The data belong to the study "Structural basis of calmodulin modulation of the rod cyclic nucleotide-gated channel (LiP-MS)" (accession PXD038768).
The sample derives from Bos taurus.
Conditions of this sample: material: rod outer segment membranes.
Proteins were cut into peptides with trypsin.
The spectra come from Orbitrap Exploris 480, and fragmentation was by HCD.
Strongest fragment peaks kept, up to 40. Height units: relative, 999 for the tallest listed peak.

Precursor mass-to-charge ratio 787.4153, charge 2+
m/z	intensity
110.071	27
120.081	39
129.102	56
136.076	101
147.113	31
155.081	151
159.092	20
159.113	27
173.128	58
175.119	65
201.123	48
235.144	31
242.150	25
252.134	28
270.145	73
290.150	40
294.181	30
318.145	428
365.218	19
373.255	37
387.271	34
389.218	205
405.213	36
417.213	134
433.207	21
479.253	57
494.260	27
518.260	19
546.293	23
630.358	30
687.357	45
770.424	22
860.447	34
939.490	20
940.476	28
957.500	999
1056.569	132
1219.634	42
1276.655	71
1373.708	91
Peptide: VTPGYVPTEQDVLR, very strong, 99%
Mods: none
Calculated monoisotopic mass: 1572.8148 Da
Precursor error: +0.8 ppm
Cleavages seen: 9 of 13
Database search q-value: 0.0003
Protein match: Guanine nucleotide-binding protein G(t) subunit alpha-1 (GNAT1, P04695)
Specificity: one end was not made by the enzyme
Stretches of unproven order: V1-T2, T8-E9, Q10-D11, V12-L13
Fragment ions:
ion	m/z
immonium Y	136.076
internal-PG	155.081
a2	173.128
y1	175.119
b2	201.123
internal-PGY	318.145
y3	387.271
internal-PGYV	417.213
y8(2+)	479.253
b5	518.260
y5	630.358
y12(2+)	687.357
y7	860.447
y8-H2O	939.490
y8-NH3	940.476
y8	957.500
y9	1056.569
y10	1219.634
y11	1276.655
y12	1373.708